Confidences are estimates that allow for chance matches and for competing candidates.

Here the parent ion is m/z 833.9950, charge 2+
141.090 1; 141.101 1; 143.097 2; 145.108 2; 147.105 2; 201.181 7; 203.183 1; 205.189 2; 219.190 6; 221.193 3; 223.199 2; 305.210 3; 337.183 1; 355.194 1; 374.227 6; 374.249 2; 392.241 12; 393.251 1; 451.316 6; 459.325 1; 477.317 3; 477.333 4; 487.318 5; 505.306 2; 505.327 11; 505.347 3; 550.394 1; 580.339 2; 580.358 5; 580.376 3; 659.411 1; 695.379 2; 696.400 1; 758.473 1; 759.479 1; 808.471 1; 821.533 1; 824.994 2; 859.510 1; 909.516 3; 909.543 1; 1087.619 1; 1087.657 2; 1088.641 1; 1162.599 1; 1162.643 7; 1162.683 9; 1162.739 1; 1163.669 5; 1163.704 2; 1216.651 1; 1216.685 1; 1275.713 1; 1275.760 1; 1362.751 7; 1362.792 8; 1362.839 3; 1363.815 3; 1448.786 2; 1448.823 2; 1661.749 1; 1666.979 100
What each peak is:
* 451.32 = y1 +K(itraq8)
* 580.36 = y2 +E
* 695.38 = y3 +D
* 808.47 = y4 +I
* 909.52 = y5 +T
* 1162.64 = y8 +PGV
* 1275.76 = y9 +L
* 392.24 = b1 +(itraq8)-S
* 505.33 = b2 +L
* 659.41 = b4 +PG
* 758.47 = b5 +V
* 859.51 = b6 +T
* 1087.62 = b8 +ID
* 1216.69 = b9 +E
* 487.32 = b2-H2O
* 477.33 = a2
* 824.99 = prec-H2O 2+
* 1666.98 = prec
* 355.19 = internal PGVT
* 305.21 = tag ion
Top candidate: (itraq8)-SLPGVTIDEK(itraq8)
Conf.: 99%
PTMs: an iTRAQ 8-plex tag on the N-terminus and an iTRAQ 8-plex tag on K10
Formula: C60[13C]14H127N17[15N]2O23
Precursor mass error: -0.5 ppm
Matched intensity: 61%
Bond coverage: 8 of 9
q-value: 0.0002
Order taken from the database: P3-G4

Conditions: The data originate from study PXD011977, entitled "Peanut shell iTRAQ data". The sample comes from Arachis hypogaea. Experimental condition: run type: fraction series; material: shell; extract: high-pH reversed-phase peptide fraction; itraq channels: mixed treatment conditions. Protein cleavage by trypsin. Spectra were acquired on TripleTOF 5600.